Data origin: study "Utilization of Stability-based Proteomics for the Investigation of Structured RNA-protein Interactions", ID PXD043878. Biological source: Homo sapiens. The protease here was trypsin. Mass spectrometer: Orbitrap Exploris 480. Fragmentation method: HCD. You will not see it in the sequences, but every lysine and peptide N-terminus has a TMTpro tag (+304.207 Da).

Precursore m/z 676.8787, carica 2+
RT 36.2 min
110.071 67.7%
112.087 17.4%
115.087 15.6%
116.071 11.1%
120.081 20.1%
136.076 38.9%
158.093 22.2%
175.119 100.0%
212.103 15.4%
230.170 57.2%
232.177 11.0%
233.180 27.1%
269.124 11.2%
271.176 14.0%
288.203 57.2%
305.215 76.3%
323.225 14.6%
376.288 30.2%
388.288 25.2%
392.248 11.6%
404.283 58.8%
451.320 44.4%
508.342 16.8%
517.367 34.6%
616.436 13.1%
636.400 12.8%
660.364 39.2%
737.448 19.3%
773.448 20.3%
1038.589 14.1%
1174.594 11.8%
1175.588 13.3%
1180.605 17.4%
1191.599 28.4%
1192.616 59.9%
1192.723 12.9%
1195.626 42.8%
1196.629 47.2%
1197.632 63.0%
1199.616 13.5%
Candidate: SGPNIYELR
Certainty: very strong, 99%
Competing matches: n/a
Mods: only the fixed ones | Formula: C54[13C]7H98N14[15N]2O18 | Species: Homo sapiens | Precursor neutral mass: 1351.743 Da | Order taken from the database: G2-N4, Y6-E7
Matched peaks: 112.087: imm(R-NH3), 136.076: imm(Y), 158.093: y1-NH3, 175.119: y1, 269.124: int GPN, 271.176: y2-NH3, 288.203: y2, 305.215: intact tag, 392.248: b1, 660.364: b4, 773.448: b5